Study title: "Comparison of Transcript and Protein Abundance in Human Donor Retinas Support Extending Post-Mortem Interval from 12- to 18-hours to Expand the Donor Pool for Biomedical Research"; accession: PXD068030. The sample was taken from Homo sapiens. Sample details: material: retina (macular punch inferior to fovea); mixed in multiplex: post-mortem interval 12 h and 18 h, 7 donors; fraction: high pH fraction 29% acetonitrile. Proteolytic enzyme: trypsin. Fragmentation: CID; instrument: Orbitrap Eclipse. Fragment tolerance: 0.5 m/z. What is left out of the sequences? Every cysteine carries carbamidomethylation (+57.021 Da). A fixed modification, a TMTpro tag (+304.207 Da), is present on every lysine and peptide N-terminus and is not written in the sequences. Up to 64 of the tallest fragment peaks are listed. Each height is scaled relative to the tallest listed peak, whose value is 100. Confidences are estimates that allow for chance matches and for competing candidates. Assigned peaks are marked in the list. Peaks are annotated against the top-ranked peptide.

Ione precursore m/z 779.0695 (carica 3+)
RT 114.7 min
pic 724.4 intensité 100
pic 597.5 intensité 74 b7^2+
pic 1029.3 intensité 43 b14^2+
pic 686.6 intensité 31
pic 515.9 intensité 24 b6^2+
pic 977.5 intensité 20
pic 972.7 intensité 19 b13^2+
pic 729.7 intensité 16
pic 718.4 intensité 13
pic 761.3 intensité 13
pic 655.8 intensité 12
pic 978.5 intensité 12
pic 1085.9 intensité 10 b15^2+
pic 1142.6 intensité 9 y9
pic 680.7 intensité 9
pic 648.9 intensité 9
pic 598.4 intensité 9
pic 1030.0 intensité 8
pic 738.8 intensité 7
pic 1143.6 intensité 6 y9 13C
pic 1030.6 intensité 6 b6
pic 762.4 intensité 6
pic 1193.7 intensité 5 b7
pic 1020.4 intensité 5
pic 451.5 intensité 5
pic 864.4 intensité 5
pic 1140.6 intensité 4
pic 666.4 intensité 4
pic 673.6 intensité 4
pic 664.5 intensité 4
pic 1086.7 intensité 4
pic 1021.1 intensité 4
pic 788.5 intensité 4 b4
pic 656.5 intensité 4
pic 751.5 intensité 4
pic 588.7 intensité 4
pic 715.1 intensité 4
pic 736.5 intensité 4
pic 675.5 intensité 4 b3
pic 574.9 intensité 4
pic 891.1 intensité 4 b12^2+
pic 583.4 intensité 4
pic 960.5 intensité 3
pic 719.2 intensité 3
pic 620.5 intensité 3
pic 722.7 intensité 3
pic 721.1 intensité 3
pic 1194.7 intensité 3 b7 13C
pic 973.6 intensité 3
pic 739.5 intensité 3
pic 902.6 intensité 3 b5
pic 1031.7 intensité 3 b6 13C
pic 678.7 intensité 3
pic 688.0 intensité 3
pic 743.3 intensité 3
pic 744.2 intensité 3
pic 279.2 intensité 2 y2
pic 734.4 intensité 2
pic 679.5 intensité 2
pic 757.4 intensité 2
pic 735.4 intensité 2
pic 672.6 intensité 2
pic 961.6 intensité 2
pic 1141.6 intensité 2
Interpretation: LEQLNQYPDFNNYLIF [fairly confident, 90%]
Elemental formula: C104[13C]7H160N22[15N]2O31
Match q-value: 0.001
Observed mass: 2334.187 Da
Order not fixed by the main ion series: L1-Q3, P8-N12